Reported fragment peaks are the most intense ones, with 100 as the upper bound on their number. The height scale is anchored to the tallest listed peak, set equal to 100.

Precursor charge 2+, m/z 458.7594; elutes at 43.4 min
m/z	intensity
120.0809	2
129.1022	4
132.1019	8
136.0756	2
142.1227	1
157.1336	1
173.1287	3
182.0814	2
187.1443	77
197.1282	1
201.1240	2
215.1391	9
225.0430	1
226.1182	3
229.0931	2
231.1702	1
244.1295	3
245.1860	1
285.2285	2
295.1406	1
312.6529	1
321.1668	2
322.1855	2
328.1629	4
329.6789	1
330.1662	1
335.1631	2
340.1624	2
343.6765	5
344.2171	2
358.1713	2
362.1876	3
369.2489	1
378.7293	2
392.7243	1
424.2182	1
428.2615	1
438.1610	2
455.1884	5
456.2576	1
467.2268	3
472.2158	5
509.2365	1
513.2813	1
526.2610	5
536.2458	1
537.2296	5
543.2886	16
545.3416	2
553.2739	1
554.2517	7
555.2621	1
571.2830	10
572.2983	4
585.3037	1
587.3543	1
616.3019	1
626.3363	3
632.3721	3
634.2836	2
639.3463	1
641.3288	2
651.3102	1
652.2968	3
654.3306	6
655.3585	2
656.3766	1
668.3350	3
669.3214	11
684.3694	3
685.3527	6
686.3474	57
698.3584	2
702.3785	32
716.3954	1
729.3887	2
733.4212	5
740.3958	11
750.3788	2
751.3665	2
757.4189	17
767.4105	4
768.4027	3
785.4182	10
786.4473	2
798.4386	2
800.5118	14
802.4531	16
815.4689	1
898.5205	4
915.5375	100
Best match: TLDKNNVL, 0.99
Modified residues: none
Calculated monoisotopic mass: 915.5025 Da
Error: +1.9 ppm
Share of listed intensity explained: 48%
Bond coverage: 6 of 7
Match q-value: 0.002
Source protein: Olfactomedin-4 (OLFM4, Q6UX06)
Location: 203-210
Neutral mass: 915.504 Da
Order not fixed by the main ion series: K4-N5
Peaks accounted for:
ion	m/z
y1 +L	132.1019
y2 +V	231.1702
y5 +KNN	587.3543
y6 +D	702.3785
y7 +L	815.4689
b2 +TL	215.1391
b3 +D	330.1662
b5 +KN	572.2983
b6 +N	686.3474
b6++	343.6765
b7 +V	785.4182
y6-H2O	684.3694
y6-NH3	685.3527
y7-NH3	798.4386
b2-H2O	197.1282
b6-H2O	668.3350
b6-NH3	669.3214
b6-NH3++	335.1631
b7-H2O	767.4105
a2	187.1443
a7	757.4189
int(NN)	229.0931
int(DK)	244.1295
int(NNV)	328.1629
int(DKN)	358.1713
int(KNNV)	456.2576
int(DKNN)	472.2158

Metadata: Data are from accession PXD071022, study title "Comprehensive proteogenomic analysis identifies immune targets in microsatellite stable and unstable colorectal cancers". This sample is of Homo sapiens origin. Conditions of this sample: material: primary tumor tissue (colon); clinical group: colorectal adenocarcinoma; extract: HLA class I peptides (W6/32 immunoprecipitation). No protease step here; the peptides were measured undigested. The experiment used Orbitrap Ascend as its mass spectrometer.